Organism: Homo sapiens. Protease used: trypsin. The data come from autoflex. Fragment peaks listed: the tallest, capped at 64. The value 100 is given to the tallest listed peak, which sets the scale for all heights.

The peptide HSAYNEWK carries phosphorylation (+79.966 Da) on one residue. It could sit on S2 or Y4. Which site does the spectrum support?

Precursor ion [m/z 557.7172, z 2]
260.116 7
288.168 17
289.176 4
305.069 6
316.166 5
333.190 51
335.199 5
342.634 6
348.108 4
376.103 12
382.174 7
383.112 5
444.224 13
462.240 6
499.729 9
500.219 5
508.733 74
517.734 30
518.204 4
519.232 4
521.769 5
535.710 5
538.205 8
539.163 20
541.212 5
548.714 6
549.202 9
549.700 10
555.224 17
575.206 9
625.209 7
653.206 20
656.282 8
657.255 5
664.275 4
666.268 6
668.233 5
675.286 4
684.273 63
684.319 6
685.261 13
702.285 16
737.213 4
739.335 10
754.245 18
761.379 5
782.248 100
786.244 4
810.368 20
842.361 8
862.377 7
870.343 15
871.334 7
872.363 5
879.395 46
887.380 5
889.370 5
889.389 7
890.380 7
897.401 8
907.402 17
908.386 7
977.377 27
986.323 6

A fit to b3 at 376.103, y5 at 739.335 and y6 at 810.368 is obtained with S2 and not with Y4. Modification site S2, peptide HS[+79.9663]AYNEWK.

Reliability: 0.99
Assignments:
305.069 → b2
316.166 → y2-NH3
333.190 → y2
342.634 → b6-H3PO4++
348.108 → a3
376.103 → b3
383.112 → b6-NH3++
444.224 → y3-H2O
462.240 → y3
508.733 → precursor-H3PO4++
539.163 → b4
548.714 → precursor-H2O++
549.202 → precursor-NH3++
549.700 → precursor-NH3++ iso1
555.224 → b5-H3PO4
625.209 → a5
653.206 → b5
684.273 → b6-H3PO4
739.335 → y5
782.248 → b6
810.368 → y6
870.343 → b7-H3PO4
879.395 → y7-H3PO4
977.377 → y7